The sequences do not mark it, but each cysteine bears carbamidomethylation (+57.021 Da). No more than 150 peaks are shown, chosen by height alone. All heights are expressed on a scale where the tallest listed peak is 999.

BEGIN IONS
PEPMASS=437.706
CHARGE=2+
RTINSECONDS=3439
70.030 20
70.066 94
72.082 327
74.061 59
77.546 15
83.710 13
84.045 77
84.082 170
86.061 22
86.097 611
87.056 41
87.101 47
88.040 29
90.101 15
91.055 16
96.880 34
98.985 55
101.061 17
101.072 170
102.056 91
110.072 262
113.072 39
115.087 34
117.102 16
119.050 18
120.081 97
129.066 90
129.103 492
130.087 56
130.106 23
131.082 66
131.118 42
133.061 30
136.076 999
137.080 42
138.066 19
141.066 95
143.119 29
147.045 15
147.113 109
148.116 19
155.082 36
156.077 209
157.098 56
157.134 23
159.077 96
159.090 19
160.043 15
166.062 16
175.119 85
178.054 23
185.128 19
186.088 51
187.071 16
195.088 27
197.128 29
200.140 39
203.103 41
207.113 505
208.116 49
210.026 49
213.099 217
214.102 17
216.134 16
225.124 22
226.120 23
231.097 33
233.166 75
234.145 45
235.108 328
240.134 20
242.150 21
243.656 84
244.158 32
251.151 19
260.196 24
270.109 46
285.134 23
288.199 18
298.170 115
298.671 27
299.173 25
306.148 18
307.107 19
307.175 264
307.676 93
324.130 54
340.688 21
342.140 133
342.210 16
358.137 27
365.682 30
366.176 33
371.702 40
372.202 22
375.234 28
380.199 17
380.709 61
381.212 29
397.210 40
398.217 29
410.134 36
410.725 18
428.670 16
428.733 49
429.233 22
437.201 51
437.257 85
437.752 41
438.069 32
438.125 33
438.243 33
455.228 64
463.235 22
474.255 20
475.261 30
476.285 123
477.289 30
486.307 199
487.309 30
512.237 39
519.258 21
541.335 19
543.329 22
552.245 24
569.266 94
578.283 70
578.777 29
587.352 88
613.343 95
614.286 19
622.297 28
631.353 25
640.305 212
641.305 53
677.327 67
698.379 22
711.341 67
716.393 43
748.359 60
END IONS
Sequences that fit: {"YAANIEGH": "very high, 99%"}
Modified residues: none
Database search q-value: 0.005
Protein match: 5'-3' exoribonuclease 1 (XRN1, P22147)
Residues: 1130-1137
Protein's organism: Saccharomyces cerevisiae
Observed mass: 873.397 Da
Specificity: one end was not made by the enzyme
Residues the ladder does not order: none
Matched peaks: 156.077: y1, 213.099: y2, 342.140: y3, 455.228: y4, 569.266: y5, 285.134: y5(2+), 640.305: y6, 711.341: y7, 235.108: b2, 306.148: b3, 138.066: y1-H2O, 195.088: y2-H2O, 324.130: y3-H2O, 552.245: y5-NH3, 622.297: y6-H2O, 207.113: a2, 159.077: internal-EG-CO, 186.088: internal-AN, 187.071: internal-EG, 299.173: internal-ANI, 84.045: Imm-E-H2O, 86.097: Imm-L/I, 87.056: Imm-N, 102.056: Imm-E, 110.072: Imm-H, 136.076: Imm-Y, 87.101: Imm-L/I+i, 137.080: Imm-Y+i, 208.116: a2+i, 214.102: y2+i, 641.305: y6+i

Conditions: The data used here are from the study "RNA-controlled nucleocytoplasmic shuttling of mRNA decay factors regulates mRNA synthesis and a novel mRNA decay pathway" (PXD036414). Sampled organism(s): Saccharomyces cerevisiae. Protease for the digest: trypsin. Spectra were recorded on Q Exactive using HCD fragmentation.